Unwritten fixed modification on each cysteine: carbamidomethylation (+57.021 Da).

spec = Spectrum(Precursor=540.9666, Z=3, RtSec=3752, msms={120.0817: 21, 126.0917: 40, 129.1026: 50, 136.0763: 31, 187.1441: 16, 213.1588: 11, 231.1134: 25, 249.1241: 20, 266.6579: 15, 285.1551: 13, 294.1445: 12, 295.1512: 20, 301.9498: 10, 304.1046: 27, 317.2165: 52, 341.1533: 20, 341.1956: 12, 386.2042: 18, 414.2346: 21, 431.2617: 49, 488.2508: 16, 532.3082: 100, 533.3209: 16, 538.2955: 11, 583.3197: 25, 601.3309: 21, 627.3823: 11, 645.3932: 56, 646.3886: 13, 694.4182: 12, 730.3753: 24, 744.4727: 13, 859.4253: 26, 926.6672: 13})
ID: EFTKLEEVLTNK(ac)K 0.90
Mods: acetylation on K12
Formula: C73H121N17O24
Theoretical neutral mass: 1619.8770 Da
Precursor mass error: +0.6 ppm
Bonds covered: 4 of 12
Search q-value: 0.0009
Precursor neutral mass: 1619.878 Da
Stretches of unproven order: E1-V8, K12-K13
Fragment annotation: y2 at 317.2165, y3 at 431.2617, y4 at 532.3082, y4++ at 266.6579, y5 at 645.3932, y1-H2O at 129.1026, y3-NH3 at 414.2346, y5-H2O at 627.3823, b4-H2O at 488.2508, b5-H2O at 601.3309, b6-H2O at 730.3753, b7-H2O at 859.4253, a2 at 249.1241, int(VL) at 213.1588, int(NK(ac)) at 285.1551, int(TNK(ac)) at 386.2042, imm. F at 120.0817, imm. K(ac)-NH3 at 126.0917

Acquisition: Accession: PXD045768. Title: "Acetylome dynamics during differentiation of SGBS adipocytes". Origin (species): Homo sapiens. Sample conditions: strain: SGBS; material: differentiating adipocytes (cells); treatment: adipogenic differentiation; extract: acetyl-lysine immunoaffinity enriched peptides. Proteolysis was carried out with trypsin. Spectra from Q Exactive HF.